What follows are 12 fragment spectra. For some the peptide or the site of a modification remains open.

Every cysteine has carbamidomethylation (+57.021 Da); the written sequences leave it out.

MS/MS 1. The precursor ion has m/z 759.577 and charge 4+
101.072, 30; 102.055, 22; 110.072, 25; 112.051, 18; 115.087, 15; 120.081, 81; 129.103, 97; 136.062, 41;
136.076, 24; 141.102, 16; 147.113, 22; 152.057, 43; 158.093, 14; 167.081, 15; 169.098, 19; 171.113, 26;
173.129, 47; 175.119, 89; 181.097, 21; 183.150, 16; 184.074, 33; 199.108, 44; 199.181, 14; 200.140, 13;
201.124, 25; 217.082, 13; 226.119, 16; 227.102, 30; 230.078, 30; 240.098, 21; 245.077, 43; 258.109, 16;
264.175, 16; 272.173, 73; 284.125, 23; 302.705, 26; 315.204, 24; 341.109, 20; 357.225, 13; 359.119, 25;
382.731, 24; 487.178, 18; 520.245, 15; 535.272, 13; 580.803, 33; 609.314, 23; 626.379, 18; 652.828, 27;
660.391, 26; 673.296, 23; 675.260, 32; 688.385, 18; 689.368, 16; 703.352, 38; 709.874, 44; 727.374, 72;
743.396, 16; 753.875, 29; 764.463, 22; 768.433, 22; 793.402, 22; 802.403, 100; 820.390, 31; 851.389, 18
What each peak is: no ion series assigned
Candidate: no reliable match
Precursor neutral mass: 3034.279 Da

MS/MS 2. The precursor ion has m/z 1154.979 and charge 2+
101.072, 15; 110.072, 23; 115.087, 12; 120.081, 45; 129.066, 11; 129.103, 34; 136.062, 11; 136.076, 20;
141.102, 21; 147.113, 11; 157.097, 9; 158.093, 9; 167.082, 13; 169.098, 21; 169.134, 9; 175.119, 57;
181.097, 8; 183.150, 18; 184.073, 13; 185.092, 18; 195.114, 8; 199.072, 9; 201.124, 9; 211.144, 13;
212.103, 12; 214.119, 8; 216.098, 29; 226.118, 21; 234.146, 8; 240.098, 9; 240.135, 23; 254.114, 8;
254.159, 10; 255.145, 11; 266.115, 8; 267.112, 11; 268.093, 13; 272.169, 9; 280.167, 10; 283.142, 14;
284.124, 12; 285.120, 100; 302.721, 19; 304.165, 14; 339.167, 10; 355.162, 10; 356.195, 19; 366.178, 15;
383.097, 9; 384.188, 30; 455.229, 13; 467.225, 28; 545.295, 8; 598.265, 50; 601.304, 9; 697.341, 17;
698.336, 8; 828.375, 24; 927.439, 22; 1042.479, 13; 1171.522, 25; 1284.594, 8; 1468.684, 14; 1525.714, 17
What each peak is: no ion series assigned
Candidate: unassigned
Precursor neutral mass: 2307.943 Da

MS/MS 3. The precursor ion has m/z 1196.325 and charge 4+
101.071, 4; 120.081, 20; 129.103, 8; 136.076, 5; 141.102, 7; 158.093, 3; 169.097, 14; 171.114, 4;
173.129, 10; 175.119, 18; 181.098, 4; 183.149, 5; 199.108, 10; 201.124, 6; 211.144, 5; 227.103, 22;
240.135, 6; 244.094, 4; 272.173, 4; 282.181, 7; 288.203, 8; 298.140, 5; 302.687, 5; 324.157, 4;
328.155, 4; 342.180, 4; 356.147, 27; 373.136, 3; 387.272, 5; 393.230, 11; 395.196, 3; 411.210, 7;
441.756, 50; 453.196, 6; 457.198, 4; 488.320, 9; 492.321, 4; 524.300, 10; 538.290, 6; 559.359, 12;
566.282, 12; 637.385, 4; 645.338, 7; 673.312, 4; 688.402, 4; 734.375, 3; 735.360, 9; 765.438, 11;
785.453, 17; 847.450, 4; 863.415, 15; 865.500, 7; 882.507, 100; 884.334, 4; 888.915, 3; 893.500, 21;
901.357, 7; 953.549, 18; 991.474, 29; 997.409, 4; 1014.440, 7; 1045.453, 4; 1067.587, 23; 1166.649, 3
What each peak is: no ion series assigned
Candidate: none found
Precursor neutral mass: 4781.271 Da

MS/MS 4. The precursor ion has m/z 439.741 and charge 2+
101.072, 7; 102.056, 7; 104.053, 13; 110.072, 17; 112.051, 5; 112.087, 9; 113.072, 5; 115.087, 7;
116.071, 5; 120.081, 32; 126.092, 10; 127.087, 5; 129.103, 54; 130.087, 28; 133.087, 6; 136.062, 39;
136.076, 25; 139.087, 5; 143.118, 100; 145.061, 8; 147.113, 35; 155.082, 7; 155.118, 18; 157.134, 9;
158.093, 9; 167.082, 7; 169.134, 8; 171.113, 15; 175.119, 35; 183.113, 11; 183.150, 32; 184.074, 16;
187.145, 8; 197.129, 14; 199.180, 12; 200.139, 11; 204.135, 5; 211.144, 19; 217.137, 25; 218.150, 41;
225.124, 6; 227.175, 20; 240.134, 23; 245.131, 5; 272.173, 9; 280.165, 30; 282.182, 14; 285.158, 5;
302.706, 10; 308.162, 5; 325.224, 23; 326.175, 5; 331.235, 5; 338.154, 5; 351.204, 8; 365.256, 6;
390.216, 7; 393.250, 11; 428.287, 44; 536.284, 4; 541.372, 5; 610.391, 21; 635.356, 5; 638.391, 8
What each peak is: y1 147.113 | y2 218.150 | y3 331.235 | y4 428.287 | y5 541.372 | b2 171.113 | y1-18 129.103 | y1-17 130.087 | y2-18 200.139 | y6-98 610.391 | b3-98 240.134 | a2 143.118 | PIA internal 282.182
Candidate: GLS[Phospho]LPIAK (99%)
Modifications: phosphorylation on S3
Matched intensity: 39%
Precursor neutral mass: 877.467 Da

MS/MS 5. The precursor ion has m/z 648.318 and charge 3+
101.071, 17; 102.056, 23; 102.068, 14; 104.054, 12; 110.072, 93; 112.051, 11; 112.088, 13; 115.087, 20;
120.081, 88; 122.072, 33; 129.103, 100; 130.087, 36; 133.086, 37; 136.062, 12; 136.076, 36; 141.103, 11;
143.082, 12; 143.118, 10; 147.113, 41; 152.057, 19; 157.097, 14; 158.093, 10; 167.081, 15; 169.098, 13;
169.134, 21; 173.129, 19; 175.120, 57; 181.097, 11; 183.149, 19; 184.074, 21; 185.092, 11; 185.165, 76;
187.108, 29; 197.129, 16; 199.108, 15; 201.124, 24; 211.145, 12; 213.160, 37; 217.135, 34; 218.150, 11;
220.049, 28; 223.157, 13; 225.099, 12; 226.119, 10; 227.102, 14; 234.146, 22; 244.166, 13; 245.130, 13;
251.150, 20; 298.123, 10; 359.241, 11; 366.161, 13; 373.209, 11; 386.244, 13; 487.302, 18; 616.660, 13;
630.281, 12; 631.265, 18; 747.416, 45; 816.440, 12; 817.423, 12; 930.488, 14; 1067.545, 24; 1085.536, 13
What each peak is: y1 175.120 | y3 359.241 | y4 487.302 | y6 747.416 | b2 213.160 | y1-17 158.093 | y7-98 816.440 | y8-98 930.488 | y9-98 1067.545 | a2 185.165 | PMH internal 366.161 | immonium Q 101.071 | immonium M 104.054 | immonium H 110.072 | immonium R-17 112.088 | immonium Y 136.076
Candidate: VLSPMHIHNS[Phospho]PYQLAR (98%)
Modifications: phosphorylation on S10
Matched intensity: 33%
Precursor neutral mass: 1941.932 Da

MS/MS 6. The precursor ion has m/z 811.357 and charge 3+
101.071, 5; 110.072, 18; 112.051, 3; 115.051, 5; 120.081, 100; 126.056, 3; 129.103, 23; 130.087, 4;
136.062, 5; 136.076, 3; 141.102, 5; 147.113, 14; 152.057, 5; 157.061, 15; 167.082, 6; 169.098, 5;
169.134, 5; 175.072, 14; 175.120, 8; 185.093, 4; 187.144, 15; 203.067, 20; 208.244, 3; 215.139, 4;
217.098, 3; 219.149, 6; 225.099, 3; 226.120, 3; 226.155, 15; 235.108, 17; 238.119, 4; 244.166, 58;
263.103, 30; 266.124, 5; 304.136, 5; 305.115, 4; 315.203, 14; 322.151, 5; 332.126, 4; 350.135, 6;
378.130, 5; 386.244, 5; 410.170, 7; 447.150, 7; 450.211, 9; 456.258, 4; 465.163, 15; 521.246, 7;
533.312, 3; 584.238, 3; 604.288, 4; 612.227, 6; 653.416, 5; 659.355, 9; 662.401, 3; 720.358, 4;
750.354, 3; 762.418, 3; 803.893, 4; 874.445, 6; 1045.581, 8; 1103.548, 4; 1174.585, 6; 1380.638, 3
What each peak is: y1 147.113 | y2 244.166 | y3 315.203 | y4 386.244 | y5 533.312 | b2 203.067 | b3 350.135 | b4 465.163 | b5 612.227 | y1-18 129.103 | y1-17 130.087 | y2-18 226.155 | y7-98 659.355 | y9-98 874.445 | y11-98 1103.548 | y12-98 1174.585 | y14-98^2 720.358 | b3-18 332.126 | b4-18 447.150 | a2 175.072 | a5 584.238 | AP-28 internal 141.102 | PS-18 internal 167.082 | AP internal 169.098 | PS internal 185.093 | SH internal 225.099 | DF-28 internal 235.108 | DF internal 263.103 | HQ internal 266.124 | PSH-18 internal 304.136 | PSH internal 322.151 | DFD internal 378.130 | FDF internal 410.170 | PSHQ internal 450.211 | PSHQA internal 521.246 | immonium Q 101.071 | immonium H 110.072 | immonium F 120.081
Candidate: SDFDFVPSHQATQSQGS[Phospho]FAAPK (70%) or SDFDFVPSHQATQS[Phospho]QGSFAAPK (30%)
Precursor neutral mass: 2431.049 Da

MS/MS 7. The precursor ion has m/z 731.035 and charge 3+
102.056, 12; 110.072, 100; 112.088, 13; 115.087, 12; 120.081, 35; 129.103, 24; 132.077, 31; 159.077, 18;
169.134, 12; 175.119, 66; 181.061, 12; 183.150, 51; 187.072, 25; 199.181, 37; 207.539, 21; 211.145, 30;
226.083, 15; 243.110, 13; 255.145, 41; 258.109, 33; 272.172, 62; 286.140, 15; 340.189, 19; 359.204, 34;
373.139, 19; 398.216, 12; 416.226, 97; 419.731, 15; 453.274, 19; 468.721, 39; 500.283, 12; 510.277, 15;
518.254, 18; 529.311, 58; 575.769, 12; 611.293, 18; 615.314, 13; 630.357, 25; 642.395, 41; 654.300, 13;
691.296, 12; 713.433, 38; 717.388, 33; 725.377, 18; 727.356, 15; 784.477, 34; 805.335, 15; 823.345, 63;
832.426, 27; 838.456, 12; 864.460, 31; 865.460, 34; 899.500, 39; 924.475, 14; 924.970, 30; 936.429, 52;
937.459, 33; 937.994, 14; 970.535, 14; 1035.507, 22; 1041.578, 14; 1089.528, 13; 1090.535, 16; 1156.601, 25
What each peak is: y1 175.119 | y2 272.172 | y3 359.204 | y4 416.226 | y5 529.311 | y6 642.395 | y7 713.433 | y8 784.477 | y9 899.500 | y10 970.535 | y11 1041.578 | y12 1156.601 | b7 823.345 | b8 936.429 | b8^2 468.721 | b9 1035.507 | b9^2 518.254 | b10^2 575.769 | b11^2 611.293 | y2-17 255.145 | y4-18 398.216 | b2-17^2 120.081 | b5-98 510.277 | b6-18 691.296 | b7-18 805.335 | b8-98 838.456 | b8-98^2 419.731 | DA-28 internal 159.077 | DA internal 187.072 | DAA internal 258.109 | VDA internal 286.140 | DAAD internal 373.139 | immonium R-17 112.088
Candidate: RVNS[Phospho]ATNIVDAADAAILGSPR (98%)
Modifications: phosphorylation on S4
Matched intensity: 58%
Precursor neutral mass: 2190.083 Da

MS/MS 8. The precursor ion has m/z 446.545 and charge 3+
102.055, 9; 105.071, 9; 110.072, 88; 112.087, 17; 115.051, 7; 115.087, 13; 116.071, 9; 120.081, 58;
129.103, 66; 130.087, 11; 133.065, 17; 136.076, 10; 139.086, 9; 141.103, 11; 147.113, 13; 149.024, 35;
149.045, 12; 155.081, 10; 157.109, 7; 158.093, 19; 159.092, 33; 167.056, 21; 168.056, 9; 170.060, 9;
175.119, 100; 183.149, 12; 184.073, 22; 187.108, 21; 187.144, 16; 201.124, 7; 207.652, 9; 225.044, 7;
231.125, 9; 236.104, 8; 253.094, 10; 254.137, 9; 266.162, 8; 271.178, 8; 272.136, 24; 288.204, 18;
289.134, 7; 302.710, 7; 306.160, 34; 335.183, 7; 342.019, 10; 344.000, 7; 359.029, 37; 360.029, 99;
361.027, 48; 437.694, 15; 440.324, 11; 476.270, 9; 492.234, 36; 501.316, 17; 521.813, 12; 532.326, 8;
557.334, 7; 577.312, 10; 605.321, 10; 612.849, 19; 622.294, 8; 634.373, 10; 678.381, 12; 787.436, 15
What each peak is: y1 175.119 | y2 306.160 | y4 605.321 | b2 266.162 | y1-18 157.109 | y1-17 158.093 | y2-17 289.134 | b3-98 335.183 | immonium H 110.072 | immonium R-17 112.087 | immonium W 159.092
Candidate: KHS[Phospho]VSNLWMR (60%) or KHSVS[Phospho]NLWMR (40%)
Precursor neutral mass: 1336.613 Da

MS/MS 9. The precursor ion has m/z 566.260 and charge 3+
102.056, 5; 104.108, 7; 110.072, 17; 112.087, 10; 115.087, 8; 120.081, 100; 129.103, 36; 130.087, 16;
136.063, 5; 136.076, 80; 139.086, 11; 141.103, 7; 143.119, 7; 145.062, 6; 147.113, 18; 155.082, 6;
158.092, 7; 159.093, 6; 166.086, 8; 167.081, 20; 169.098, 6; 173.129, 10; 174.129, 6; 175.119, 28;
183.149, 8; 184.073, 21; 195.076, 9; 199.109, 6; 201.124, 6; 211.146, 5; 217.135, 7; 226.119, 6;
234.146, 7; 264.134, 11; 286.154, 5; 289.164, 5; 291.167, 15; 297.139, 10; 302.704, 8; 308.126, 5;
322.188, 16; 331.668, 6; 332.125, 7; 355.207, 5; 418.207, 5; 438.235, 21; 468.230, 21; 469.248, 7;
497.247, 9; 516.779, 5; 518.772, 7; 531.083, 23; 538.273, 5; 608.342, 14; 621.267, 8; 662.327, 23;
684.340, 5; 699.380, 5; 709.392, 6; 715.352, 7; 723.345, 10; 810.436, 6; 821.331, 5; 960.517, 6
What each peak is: y1 147.113 | y2 234.146 | y3 291.167 | y4 438.235 | y6 608.342 | y7 709.392 | y8 810.436 | b2 145.062 | b3 308.126 | y1-18 129.103 | y1-17 130.087 | y10-18 960.517 | b6-98 621.267 | immonium F 120.081 | immonium Y 136.076
Candidate: SGYFS[Phospho]PPATTGIFGSK (95%)
Modifications: phosphorylation on S5
Matched intensity: 43%
Precursor neutral mass: 1695.758 Da

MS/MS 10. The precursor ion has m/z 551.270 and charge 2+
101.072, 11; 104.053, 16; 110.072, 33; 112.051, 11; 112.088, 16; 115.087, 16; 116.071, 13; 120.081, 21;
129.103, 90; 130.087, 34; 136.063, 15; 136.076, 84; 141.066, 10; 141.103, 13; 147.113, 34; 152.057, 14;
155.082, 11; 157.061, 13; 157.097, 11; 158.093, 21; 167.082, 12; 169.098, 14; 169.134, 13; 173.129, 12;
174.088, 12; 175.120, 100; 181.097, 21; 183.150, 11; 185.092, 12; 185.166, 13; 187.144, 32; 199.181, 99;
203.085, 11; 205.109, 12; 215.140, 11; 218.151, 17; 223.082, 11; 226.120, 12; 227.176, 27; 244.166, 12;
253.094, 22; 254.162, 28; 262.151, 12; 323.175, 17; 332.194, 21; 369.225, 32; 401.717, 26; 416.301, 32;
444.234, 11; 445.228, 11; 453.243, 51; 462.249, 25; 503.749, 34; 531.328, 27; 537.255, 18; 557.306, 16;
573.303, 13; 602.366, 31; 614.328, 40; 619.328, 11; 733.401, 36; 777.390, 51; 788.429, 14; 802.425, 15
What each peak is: y1 147.113 | y2 218.151 | y3 332.194 | b2 227.176 | y1-18 129.103 | y1-17 130.087 | y6-98 557.306 | y7-98 614.328 | y8-98 777.390 | b6-98 573.303 | a2 199.181 | immonium Y 136.076
Candidate: ILYGGS[Phospho]VNAK (99%)
Modifications: phosphorylation on S6
Matched intensity: 34%
Precursor neutral mass: 1100.525 Da

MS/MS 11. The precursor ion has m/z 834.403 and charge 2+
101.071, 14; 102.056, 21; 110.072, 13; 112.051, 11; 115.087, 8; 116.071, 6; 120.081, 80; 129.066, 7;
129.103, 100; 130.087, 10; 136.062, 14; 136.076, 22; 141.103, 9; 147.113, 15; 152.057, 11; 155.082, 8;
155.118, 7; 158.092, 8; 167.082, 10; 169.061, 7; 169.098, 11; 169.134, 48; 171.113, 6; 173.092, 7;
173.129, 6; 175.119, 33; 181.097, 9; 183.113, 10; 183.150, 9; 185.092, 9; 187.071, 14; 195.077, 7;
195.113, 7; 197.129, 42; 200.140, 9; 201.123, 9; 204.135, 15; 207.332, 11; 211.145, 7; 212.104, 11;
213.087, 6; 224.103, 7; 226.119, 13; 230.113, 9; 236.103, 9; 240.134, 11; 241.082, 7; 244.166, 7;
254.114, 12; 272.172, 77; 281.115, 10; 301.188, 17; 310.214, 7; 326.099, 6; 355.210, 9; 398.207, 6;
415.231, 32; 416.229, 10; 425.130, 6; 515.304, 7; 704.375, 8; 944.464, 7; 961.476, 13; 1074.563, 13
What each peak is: y1 175.119 | y2 272.172 | b2 187.071 | y1-17 158.092 | y3-98 355.210 | y6-98 704.375 | y8-98 961.476 | y9-98 1074.563 | b2-18 169.061 | a1 102.056 | LPV internal 310.214 | immonium Q 101.071 | immonium F 120.081
Candidate: EGLPVIQETTFT[Phospho]PR (85%) or EGLPVIQET[Phospho]TFTPR (10%)
Modifications: phosphorylation on T12
Matched intensity: 31%
Precursor neutral mass: 1666.791 Da

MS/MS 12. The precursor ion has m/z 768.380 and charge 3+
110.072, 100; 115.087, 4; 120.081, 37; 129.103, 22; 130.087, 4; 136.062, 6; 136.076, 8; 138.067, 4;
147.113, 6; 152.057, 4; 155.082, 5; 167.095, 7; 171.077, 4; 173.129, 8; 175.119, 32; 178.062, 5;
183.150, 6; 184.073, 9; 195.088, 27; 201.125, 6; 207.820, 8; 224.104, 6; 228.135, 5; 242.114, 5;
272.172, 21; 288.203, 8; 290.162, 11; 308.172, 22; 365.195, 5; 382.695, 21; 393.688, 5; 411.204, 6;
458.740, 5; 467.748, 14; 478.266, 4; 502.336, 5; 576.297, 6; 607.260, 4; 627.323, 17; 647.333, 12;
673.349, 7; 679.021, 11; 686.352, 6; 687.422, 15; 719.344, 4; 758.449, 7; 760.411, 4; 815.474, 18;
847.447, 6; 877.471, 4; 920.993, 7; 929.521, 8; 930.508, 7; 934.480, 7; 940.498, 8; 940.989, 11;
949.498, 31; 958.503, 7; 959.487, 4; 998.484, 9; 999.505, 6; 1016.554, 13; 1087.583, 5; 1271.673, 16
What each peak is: y1 175.119 | y2 288.203 | y4 502.336 | y6 687.422 | y7 758.449 | y8 815.474 | y9 929.521 | y10 1016.554 | y11 1087.583 | y13 1271.673 | y20^2 998.484 | b3 308.172 | b4 365.195 | y18-98^2 877.471 | y19-98^2 920.993 | y20-98^2 949.498 | b3-18 290.162 | b9-18 847.447 | b10-98 934.480 | b10-98^2 467.748 | b21-98^2 959.487 | GH-28 internal 167.095 | SL-28 internal 173.129 | GH internal 195.088 | SL internal 201.125 | immonium H 110.072
Candidate: LGHGSSLRGS[Phospho]PSASNGAGQTLLR (85%) or LGHGSS[Phospho]LRGSPSASNGAGQTLLR (10%)
Modifications: phosphorylation on S10
Matched intensity: 55%
Precursor neutral mass: 2302.118 Da

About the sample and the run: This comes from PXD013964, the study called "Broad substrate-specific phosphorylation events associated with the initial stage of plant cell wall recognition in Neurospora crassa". Sample origin: Neurospora crassa. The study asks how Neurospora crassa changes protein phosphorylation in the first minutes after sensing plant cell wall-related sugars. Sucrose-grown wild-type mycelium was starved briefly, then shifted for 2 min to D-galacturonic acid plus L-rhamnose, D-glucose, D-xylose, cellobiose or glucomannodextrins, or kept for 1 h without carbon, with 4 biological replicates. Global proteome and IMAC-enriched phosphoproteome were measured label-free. Tandem mass spectra were obtained on Q Exactive.